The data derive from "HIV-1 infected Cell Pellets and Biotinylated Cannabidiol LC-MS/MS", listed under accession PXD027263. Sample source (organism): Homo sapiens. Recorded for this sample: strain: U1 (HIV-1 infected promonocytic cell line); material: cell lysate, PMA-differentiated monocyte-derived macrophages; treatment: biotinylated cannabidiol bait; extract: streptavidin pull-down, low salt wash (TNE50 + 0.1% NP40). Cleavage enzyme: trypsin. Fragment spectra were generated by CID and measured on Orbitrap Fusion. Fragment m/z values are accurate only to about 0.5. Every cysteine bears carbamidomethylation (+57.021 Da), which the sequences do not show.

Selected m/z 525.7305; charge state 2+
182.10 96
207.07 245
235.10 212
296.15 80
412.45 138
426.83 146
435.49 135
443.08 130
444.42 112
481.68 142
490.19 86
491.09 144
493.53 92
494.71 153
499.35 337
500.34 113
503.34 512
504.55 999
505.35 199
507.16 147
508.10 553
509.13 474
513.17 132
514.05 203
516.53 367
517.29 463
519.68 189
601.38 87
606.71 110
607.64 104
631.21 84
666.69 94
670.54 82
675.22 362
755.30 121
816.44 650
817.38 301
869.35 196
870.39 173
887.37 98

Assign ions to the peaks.
m/z 182.10: y1 +Y
m/z 296.15: y2 +N
m/z 631.21: y5 +DGY
m/z 816.44: y7 +GK
m/z 887.37: y8 +A
m/z 444.42: y8++
m/z 235.10: b2 +YA
m/z 755.30: b7
m/z 869.35: b8 +N
m/z 207.07: a2
m/z 817.38: y7 13C

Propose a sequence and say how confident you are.
YAGKDGYNY - 0.99

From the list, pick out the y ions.
y1, y2, y5, y7 and y8.

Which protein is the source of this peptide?
Protein S100-A11 (S100A11, P31949), residues 24 to 32.

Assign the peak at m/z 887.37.
The signal at m/z 887.37 corresponds to y8, namely the last 8 residues (AGKDGYNY), charge 1+.